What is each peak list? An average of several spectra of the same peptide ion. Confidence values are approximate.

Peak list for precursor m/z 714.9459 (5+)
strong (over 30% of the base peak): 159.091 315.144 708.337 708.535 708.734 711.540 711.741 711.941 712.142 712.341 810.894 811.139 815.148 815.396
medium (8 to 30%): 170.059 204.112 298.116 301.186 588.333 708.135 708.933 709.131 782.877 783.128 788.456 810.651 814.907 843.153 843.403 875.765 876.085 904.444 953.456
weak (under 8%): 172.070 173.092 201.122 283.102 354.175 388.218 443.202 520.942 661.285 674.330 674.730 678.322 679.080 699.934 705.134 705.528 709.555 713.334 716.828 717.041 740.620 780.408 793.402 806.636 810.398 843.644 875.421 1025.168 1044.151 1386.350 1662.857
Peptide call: WQQGNVFSC[Carbamidomethyl]SVMHEALHNHYTQKSLSLSPGK, fairly confident
Chemical formula: C156H236N46O47S2
Theoretical neutral mass: 3569.6932 Da
Share of listed intensity explained: 41%
Fragment ions: 301.186 [y3] | 388.218 [y4] | 588.333 [y6] | 788.456 [y8] | 780.408 [y14^2] | 875.421 [y23^3] | 904.444 [y24^3] | 953.456 [y25^3] | 315.144 [b2] | 443.202 [b3] | 713.334 [b6] | 298.116 [b2-NH3] | 711.540 [precursor-NH3^5] | 159.091 [Imm-W] | 711.741 [precursor-NH3^5+i] | 711.941 [precursor-NH3^5+2i] | 712.142 [precursor-NH3^5+3i] | 875.765 [y23^3+i] | 876.085 [y23^3+2i]

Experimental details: Tandem mass spectra were obtained by HCD.